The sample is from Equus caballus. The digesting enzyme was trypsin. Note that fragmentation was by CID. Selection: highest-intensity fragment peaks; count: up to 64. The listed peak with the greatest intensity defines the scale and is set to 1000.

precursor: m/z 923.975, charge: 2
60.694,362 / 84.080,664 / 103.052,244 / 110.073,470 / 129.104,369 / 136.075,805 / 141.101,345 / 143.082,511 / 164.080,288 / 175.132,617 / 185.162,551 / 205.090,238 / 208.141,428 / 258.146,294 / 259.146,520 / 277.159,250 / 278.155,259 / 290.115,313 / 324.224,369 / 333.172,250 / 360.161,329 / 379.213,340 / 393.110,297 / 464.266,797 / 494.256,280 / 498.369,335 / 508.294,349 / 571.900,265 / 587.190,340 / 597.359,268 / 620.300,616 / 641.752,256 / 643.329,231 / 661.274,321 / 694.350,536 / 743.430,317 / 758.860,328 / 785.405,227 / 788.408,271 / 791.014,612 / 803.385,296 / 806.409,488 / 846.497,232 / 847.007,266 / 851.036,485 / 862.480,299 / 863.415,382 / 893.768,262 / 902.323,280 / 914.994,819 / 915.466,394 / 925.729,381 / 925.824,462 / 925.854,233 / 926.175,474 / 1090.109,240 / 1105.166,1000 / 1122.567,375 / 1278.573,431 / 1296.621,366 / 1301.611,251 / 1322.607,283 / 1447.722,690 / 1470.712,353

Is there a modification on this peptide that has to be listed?
No.

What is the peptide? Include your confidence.
AAEKGYSVGDLLHEVMK
Confidence: 0.99
Alternative assignments: none found

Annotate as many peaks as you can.
- 136.075: imm. Y
- 1447.722: y(13)
- 84.080: imm. K-17
- 620.300: b(6)
- 143.082: b(2)
- 806.409: b(8)
- 110.073: imm. H
- 915.466: parent-17(2+)
- 863.415: b(9)
- 129.104: y(1)-18
- 1470.712: b(14)
- 360.161: EVM internal
- 788.408: y(14)(2+)
- 278.155: y(2)
- 643.329: y(5)
- 785.405: b(15)(2+)

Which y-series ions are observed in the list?
y2, y5, y13 and y14.

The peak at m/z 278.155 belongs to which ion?
m/z 278.155: y(2), the last 2 residues (MK), charge 1+.

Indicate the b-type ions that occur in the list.
b2, b6, b8, b9, b14 and b15.

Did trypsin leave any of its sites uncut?
Uncut after K4; total 1.